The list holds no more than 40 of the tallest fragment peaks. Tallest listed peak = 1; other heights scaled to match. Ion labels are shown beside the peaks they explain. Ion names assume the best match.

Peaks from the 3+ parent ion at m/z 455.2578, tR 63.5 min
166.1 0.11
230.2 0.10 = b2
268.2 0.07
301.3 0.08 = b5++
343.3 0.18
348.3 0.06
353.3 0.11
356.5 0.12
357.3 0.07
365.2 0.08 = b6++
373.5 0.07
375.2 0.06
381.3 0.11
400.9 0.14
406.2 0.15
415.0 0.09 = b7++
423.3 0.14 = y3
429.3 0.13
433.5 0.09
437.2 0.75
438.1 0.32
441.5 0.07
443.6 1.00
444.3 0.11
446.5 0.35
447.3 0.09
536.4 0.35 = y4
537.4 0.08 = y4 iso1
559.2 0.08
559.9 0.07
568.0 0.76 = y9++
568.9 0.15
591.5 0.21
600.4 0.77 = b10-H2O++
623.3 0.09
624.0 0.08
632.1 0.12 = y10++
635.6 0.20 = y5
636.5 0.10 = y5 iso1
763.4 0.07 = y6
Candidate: TQKQDQVLYLK
ID confidence: 0.99
Could also be: none in contention
Mods: none | Theoretical neutral mass: 1362.7507 Da | Matched intensity: 38% | Cleavages seen: 6 of 10 | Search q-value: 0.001 | Observed mass: 1362.752 Da | Order not shown by the fragments: K3-D5, Y9-K11

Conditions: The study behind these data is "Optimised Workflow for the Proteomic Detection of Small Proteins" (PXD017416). Conditions of this sample: organism: Bacillus subtilis; strain: 168 trp+; material: cells; extract: Arg-C digest; method: LTQ Orbitrap Elite, CID. MS/MS fragmentation: CID. Low-resolution MS/MS; allow 0.5 m/z on fragment masses.